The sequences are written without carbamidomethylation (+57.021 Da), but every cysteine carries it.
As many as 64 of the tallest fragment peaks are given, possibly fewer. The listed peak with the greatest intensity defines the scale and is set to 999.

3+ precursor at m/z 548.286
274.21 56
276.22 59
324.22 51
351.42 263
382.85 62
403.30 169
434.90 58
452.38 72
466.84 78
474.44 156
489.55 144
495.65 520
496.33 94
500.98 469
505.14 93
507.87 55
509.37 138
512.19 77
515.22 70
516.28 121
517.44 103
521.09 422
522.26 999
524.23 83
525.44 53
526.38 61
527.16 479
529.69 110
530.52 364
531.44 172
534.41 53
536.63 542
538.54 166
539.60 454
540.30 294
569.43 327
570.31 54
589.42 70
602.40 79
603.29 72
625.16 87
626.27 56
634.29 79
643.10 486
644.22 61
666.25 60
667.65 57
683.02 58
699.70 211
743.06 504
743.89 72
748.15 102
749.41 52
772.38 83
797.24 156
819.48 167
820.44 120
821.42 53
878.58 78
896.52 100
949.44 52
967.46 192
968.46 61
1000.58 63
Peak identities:
  403.30 y3+ +VER
  602.40 y5+ +AK
  351.42 y6++ +V
  452.38 y8++ +SD
  1000.58 y9+ +P
  500.98 y9++
  569.43 y10++ +H
  643.10 y11++ +M[Oxidation]
  699.70 y12++ +L
  743.06 y13++ +S
  495.65 y13+++
  529.69 y14+++ +T
  521.09 b10++
Ranking: {"GTSLM[Oxidation]HPSDVAKVER": "99%"}
Explained intensity: 34%
Cleavages seen: 10 of 14
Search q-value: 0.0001
Neutral mass: 1641.836 Da
Order not shown by the fragments: S8-D9, A11-K12, V13-R15

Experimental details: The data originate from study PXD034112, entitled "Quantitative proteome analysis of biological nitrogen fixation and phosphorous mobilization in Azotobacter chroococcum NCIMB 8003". Conditions of this sample: organism: Azotobacter chroococcum; strain: NCIMB 8003; material: cells. The enzyme used for digestion was trypsin. Peptides were fragmented with CID and the spectra were recorded on Orbitrap Fusion. Fragment masses are of low resolution, good to about 0.5 m/z.